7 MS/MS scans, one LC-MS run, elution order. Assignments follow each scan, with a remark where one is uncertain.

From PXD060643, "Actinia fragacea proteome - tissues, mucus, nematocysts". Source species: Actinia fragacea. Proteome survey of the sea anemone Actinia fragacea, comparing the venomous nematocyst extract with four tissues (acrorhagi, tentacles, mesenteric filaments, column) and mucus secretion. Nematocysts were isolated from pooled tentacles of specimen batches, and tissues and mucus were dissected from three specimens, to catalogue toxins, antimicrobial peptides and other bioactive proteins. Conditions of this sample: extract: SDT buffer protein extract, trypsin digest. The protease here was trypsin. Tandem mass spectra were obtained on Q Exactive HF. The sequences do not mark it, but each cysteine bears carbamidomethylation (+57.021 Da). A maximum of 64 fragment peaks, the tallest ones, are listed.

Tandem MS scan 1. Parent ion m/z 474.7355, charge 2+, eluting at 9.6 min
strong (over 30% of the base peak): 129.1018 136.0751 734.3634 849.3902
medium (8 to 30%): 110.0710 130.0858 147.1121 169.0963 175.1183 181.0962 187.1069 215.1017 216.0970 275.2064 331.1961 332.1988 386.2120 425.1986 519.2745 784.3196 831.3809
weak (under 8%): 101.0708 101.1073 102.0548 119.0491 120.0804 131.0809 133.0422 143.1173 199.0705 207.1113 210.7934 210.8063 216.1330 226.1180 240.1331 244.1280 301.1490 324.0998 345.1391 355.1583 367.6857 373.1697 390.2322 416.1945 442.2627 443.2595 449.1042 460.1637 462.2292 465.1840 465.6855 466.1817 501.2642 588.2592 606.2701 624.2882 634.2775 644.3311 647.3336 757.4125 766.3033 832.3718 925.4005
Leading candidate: VDSQEDKK - secure
Molecular formula: C38H65N11O17 | Error: +0.5 ppm | Backbone bonds with an ion: 7 of 7 | Measured neutral mass: 947.456 Da
Fragment matches:
101.0708 Q immonium
101.1073 K immonium
102.0548 E immonium
129.1018 y1-H2O
130.0858 y1-NH3
147.1121 y1
187.1069 a2
215.1017 b2
275.2064 y2
345.1391 int SQE
355.1583 int EDK-H2O
367.6857 y6++
373.1697 int EDK
390.2322 y3
416.1945 y7-H2O++
425.1986 y7++
460.1637 int DSQE
501.2642 y4-H2O
519.2745 y4
647.3336 y5
734.3634 y6
831.3809 y7-H2O
832.3718 y7-NH3
849.3902 y7

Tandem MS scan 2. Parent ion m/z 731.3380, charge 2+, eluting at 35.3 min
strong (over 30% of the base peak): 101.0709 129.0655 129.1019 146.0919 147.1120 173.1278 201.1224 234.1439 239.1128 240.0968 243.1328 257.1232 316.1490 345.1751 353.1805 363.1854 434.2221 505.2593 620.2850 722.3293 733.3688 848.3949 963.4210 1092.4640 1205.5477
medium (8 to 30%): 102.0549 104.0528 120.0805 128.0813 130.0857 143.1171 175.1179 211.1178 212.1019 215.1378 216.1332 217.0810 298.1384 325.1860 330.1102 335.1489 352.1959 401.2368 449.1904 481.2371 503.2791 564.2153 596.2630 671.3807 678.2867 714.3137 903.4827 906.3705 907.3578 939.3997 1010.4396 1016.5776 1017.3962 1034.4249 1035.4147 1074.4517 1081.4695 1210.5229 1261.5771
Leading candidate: QQLEDDLDAAESK - secure
Molecular formula: C59H96N16O27 | Error: -1.1 ppm | Backbone bonds with an ion: 11 of 12 | Measured neutral mass: 1460.661 Da
Fragment matches:
101.0709 a1
102.0549 E immonium
129.1019 y1-H2O
130.0857 y1-NH3
147.1120 y1
215.1378 int LE-CO
216.1332 y2-H2O
217.0810 int ES
234.1439 y2
239.1128 b2-H2O
240.0968 b2-NH3
243.1328 int LE
257.1232 b2
345.1751 y3-H2O
352.1959 b3-H2O
353.1805 b3-NH3
363.1854 y3
434.2221 y4
481.2371 b4-H2O
505.2593 y5
596.2630 b5-H2O
620.2850 y6
722.3293 p-H2O++
733.3688 y7
848.3949 y8
939.3997 b8-H2O
963.4210 y9
1010.4396 b9-H2O
1074.4517 y10-H2O
1081.4695 b10-H2O
1092.4640 y10
1205.5477 y11
1210.5229 b11-H2O

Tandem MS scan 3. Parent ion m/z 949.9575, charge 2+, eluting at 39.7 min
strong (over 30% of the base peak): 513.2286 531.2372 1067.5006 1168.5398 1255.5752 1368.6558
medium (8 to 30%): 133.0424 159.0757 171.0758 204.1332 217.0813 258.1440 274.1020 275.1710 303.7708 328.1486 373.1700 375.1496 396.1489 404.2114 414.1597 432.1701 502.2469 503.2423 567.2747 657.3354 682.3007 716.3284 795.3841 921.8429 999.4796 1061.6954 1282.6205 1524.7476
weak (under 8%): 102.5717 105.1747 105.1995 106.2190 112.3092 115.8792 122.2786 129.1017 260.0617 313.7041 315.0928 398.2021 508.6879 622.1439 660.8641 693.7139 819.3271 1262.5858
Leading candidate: SADTGVISTGSQIDYEAGK - probable
Molecular formula: C79H127N21O33 | Error: +5.2 ppm | Backbone bonds with an ion: 14 of 18 | Measured neutral mass: 1897.900 Da
Fragment matches:
129.1017 y1-H2O
159.0757 b2
204.1332 y2
217.0813 int DT
258.1440 y3-NH3
274.1020 b3
275.1710 y3
373.1700 int DTGV
375.1496 b4
404.2114 y4
414.1597 b5-H2O
432.1701 b5
503.2423 a6
513.2286 b6-H2O
531.2372 b6
567.2747 y5
682.3007 y6
795.3841 y7
1067.5006 y10
1168.5398 y11
1255.5752 y12
1368.6558 y13
1524.7476 y15

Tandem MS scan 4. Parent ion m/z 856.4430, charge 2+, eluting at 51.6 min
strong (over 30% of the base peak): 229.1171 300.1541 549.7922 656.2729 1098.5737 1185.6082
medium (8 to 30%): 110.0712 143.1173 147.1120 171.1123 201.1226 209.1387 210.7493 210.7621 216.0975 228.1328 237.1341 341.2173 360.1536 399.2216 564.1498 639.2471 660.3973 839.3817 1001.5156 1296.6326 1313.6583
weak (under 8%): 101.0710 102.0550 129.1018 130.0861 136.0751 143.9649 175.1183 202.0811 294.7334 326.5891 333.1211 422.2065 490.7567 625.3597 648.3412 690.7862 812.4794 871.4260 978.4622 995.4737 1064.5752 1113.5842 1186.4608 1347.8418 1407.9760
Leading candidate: unassigned
Measured neutral mass: 1710.871 Da

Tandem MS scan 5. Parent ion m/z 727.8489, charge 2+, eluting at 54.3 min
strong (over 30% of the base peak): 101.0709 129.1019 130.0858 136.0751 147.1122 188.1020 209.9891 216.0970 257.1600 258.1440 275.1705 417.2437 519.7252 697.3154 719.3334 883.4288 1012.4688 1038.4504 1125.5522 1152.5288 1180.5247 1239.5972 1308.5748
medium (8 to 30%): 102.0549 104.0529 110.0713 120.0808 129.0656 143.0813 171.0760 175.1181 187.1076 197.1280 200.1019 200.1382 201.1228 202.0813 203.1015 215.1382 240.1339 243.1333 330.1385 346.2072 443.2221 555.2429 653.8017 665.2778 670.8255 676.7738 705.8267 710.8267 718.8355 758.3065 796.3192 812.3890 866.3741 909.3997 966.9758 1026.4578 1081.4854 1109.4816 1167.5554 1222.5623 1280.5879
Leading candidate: no peptide assigned
Measured neutral mass: 1453.683 Da

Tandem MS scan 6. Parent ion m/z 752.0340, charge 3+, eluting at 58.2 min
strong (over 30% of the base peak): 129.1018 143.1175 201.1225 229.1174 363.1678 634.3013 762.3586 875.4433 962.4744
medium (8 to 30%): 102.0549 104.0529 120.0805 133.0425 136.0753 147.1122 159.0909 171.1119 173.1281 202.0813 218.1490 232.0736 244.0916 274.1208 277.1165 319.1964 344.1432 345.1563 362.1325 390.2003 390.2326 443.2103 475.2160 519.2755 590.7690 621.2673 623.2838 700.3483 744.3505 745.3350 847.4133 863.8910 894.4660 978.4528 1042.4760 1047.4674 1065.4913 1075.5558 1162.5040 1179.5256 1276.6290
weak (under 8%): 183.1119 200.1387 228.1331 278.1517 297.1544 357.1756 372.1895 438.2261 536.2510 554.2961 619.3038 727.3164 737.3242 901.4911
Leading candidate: not identified
Measured neutral mass: 2253.080 Da

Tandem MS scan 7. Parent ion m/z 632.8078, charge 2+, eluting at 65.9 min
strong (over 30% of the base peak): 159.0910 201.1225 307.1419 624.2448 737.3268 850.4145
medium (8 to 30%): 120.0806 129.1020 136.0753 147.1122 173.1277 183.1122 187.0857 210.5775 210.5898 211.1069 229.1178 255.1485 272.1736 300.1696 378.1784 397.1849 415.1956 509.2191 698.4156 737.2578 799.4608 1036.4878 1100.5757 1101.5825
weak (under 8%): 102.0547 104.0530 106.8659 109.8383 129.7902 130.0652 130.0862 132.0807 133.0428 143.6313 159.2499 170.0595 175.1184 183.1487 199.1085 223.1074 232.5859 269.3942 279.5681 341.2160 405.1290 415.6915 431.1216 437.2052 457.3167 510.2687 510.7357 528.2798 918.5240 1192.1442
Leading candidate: EVWLLDMACK - secure
Molecular formula: C56H89N13O16S2 | Error: +1.5 ppm | Backbone bonds with an ion: 8 of 9 | Measured neutral mass: 1263.601 Da
Fragment matches:
102.0547 a1
104.0530 M immonium
129.1020 y1-H2O
130.0862 y1-NH3
133.0428 C(cam) immonium
147.1122 y1
159.0910 W immonium
201.1225 a2
211.1069 b2-H2O
229.1178 b2
272.1736 int WL-CO
300.1696 int WL
307.1419 y2
378.1784 y3
397.1849 b3-H2O
415.1956 b3
509.2191 y4
510.2687 b4-H2O
528.2798 b4
624.2448 y5
737.3268 y6
850.4145 y7
1036.4878 y8